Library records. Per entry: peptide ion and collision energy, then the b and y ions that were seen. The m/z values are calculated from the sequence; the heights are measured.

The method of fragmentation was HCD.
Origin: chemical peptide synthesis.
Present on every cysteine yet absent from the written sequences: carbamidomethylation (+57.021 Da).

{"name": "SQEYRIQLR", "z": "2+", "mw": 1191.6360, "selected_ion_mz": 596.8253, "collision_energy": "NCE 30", "peaks": [[175.119, 73, "y1"], [216.098, 46, "b2"], [288.203, 7, "y2"], [343.227, 3, "y5²⁺"], [345.140, 15, "b3"], [416.262, 12, "y3"], [424.759, 100, "y6²⁺"], [453.227, 2, "b7²⁺"], [489.280, 6, "y7²⁺"], [509.769, 2, "b8²⁺"], [529.346, 19, "y4"], [553.309, 2, "y8²⁺"], [664.305, 12, "b5"], [777.389, 7, "b6"], [905.448, 18, "b7"], [1018.532, 36, "b8"]]}

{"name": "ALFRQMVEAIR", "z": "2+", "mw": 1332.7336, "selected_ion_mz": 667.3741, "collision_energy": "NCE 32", "peaks": [[175.119, 100, "y1"], [185.128, 23, "b2"], [288.203, 6, "y2"], [332.197, 3, "b3"], [359.240, 58, "y3"], [374.202, 2, "b6²⁺"], [423.729, 4, "y7²⁺"], [423.736, 4, "b7²⁺"], [488.298, 28, "b4"], [501.779, 6, "y8²⁺"], [523.776, 9, "b9²⁺"], [575.313, 12, "y9²⁺"], [580.318, 2, "b10²⁺"], [587.351, 15, "y5"], [616.357, 4, "b5"], [631.856, 3, "y10²⁺"], [718.392, 22, "y6"], [747.397, 11, "b6"], [846.450, 48, "y7"], [846.465, 48, "b7"], [975.508, 47, "b8"], [1002.551, 1, "y8"], [1046.545, 35, "b9"], [1159.629, 25, "b10"]]}

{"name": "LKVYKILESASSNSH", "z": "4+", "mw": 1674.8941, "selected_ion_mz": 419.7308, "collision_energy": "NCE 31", "peaks": [[156.077, 100, "y1"], [222.596, 3, "y4²⁺"], [242.186, 20, "b2"], [243.109, 23, "y2"], [266.112, 5, "y5²⁺"], [316.710, 4, "b5²⁺"], [341.255, 9, "b3"], [357.152, 18, "y3"], [444.184, 33, "y4"], [494.315, 2, "b8²⁺"], [504.318, 12, "b4"], [531.216, 29, "y5"], [537.832, 3, "b9²⁺"], [632.413, 4, "b5"], [745.497, 3, "b6"]]}

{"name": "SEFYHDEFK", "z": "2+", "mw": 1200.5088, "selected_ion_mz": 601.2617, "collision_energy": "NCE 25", "peaks": [[147.113, 16, "y1"], [217.082, 64, "b2"], [294.181, 48, "y2"], [338.158, 4, "y5²⁺"], [364.150, 30, "b3"], [419.690, 7, "y6²⁺"], [423.224, 9, "y3"], [454.675, 1, "b7²⁺"], [493.224, 100, "y7²⁺"], [527.214, 4, "b4"], [538.251, 19, "y4"], [557.746, 14, "y8²⁺"], [664.273, 9, "b5"], [675.310, 47, "y5"], [779.299, 13, "b6"], [838.373, 47, "y6"], [908.342, 38, "b7"], [985.441, 60, "y7"], [1055.411, 16, "b8"], [1114.484, 1, "y8"]]}

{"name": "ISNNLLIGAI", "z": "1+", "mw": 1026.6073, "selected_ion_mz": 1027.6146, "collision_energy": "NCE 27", "peaks": [[315.166, 3, "b3"], [373.245, 3, "y4"], [429.209, 49, "b4"], [486.329, 10, "y5"], [542.293, 100, "b5"], [655.377, 90, "b6"], [768.461, 30, "b7"], [825.483, 8, "b8"], [896.520, 15, "b9"]]}

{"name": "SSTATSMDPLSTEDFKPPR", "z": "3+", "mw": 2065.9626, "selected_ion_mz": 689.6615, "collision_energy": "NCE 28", "peaks": [[175.071, 7, "b2"], [175.119, 22, "y1"], [272.172, 4, "y2"], [322.698, 5, "y5²⁺"], [347.156, 6, "b4"], [369.224, 56, "y3"], [538.772, 8, "y9²⁺"], [643.841, 100, "y11²⁺"], [701.354, 40, "y12²⁺"], [759.415, 7, "y6"], [766.874, 41, "y13²⁺"], [810.390, 75, "y14²⁺"], [860.914, 72, "y15²⁺"], [888.457, 19, "y7"], [896.433, 40, "y16²⁺"], [989.505, 7, "y8"], [1076.537, 14, "y9"], [1286.674, 24, "y11"]]}

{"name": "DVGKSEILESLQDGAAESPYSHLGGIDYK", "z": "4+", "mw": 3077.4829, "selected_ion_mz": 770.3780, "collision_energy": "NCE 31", "peaks": [[147.113, 22, "y1"], [215.103, 28, "b2"], [272.124, 5, "b3"], [310.176, 100, "y2"], [365.193, 4, "b7²⁺"], [400.219, 10, "b4"], [421.735, 4, "b8²⁺"], [425.203, 18, "y3"], [486.256, 9, "b9²⁺"], [487.251, 7, "b5"], [495.256, 5, "y9²⁺"], [529.772, 8, "b10²⁺"], [595.309, 9, "y5"], [616.294, 28, "b6"], [625.314, 41, "y11²⁺"], [652.330, 48, "y6"], [668.830, 41, "y12²⁺"], [674.325, 3, "y19³⁺"], [729.378, 74, "b7"], [733.352, 21, "y13²⁺"], [765.414, 29, "y7"], [768.870, 35, "y14²⁺"], [771.886, 3, "b15²⁺"], [804.389, 13, "y15²⁺"], [832.899, 34, "y16²⁺"], [842.462, 37, "b8"], [885.436, 6, "b26³⁺"], [890.413, 44, "y17²⁺"], [902.473, 23, "y8"], [936.463, 5, "y26³⁺"], [954.442, 17, "y18²⁺"], [955.470, 17, "y27³⁺"], [971.504, 24, "b9"], [989.505, 20, "y9"], [1010.984, 5, "y19²⁺"], [1054.500, 4, "y20²⁺"], [1058.536, 29, "b10"], [1152.568, 8, "y10"], [1157.545, 5, "b22²⁺"], [1171.620, 8, "b11"], [1249.621, 56, "y11"], [1336.653, 29, "y12"], [1465.696, 7, "y13"], [1466.696, 12, "b28²⁺"], [1536.733, 9, "y14"]]}

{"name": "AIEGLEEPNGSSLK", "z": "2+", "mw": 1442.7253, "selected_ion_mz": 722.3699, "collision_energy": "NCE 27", "peaks": [[147.113, 7, "y1"], [185.128, 49, "b2"], [260.197, 2, "y2"], [314.171, 11, "b3"], [347.229, 5, "y3"], [351.693, 3, "y7²⁺"], [371.193, 32, "b4"], [434.261, 2, "y4"], [480.735, 1, "y9²⁺"], [484.277, 13, "b5"], [491.282, 6, "y5"], [537.277, 2, "y10²⁺"], [605.325, 3, "y6"], [613.319, 7, "b6"], [630.309, 18, "y12²⁺"], [686.851, 3, "y13²⁺"], [702.378, 100, "y7"], [742.362, 8, "b7"], [831.421, 47, "y8"], [960.463, 89, "y9"], [1010.479, 1, "b10"], [1073.547, 15, "y10"], [1130.569, 62, "y11"], [1259.611, 44, "y12"]]}

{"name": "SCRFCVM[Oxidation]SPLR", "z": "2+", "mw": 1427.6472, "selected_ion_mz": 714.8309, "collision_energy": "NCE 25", "peaks": [[175.119, 100, "y1"], [248.070, 39, "b2"], [385.256, 36, "y3"], [404.171, 36, "b3"], [472.288, 60, "y4"], [591.300, 30, "y9²⁺"], [671.315, 19, "y10²⁺"], [711.270, 20, "b5"], [878.422, 31, "y7"], [957.374, 35, "b7"], [1025.491, 68, "y8"], [1044.406, 52, "b8"], [1254.543, 39, "b10"]]}

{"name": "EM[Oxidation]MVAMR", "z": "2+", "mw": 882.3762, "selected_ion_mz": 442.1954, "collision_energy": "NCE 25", "peaks": [[175.119, 13, "y1"], [277.085, 10, "b2"], [304.156, 6, "y5²⁺"], [306.159, 16, "y2"], [377.197, 100, "y3"], [377.674, 7, "y6²⁺"], [408.126, 2, "b3"], [476.265, 46, "y4"], [607.305, 91, "y5"], [754.341, 1, "y6"]]}